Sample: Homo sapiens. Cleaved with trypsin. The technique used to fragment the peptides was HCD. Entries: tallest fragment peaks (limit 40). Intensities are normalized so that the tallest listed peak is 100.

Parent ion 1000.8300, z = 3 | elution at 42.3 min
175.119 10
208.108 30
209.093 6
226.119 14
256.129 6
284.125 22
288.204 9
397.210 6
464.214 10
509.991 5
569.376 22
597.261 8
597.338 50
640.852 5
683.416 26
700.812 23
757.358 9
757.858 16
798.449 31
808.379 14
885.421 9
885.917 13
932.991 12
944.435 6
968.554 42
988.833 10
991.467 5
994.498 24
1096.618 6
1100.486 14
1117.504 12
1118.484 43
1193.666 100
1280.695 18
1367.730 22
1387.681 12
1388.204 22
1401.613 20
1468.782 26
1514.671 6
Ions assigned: y1 (175.119), y2 (288.204), y5 (569.376), y6 (683.416), y7 (798.449), y9 (968.554), y10 (1096.618), y11 (1193.666), y11(2+) (597.338), y12 (1280.695), y12(2+) (640.852), y13 (1367.730), y14 (1468.782), y18(2+) (932.991), y27(2+) (1387.681), b2 (226.119), b2-18 (208.108), b2-17 (209.093), b5-17 (464.214), b11-18 (1117.504), b11-17 (1118.484), b14-17 (1401.613), b14-18(2+) (700.812), b15-18(2+) (757.358), b16-17(2+) (808.379), p-18(3+) (994.498), int(PGT) (256.129), int(PGE) (284.125), int(PGEI) (397.210), b15-18(2+) isotope (757.858)
First choice: QPPGTQQSHSSPGEITSSPQGLDNPALLR selected as M+1 (prob. 90%)
Elemental formula: C126H203N39O46 | Theoretical neutral mass: 2998.4744 Da | Species: Homo sapiens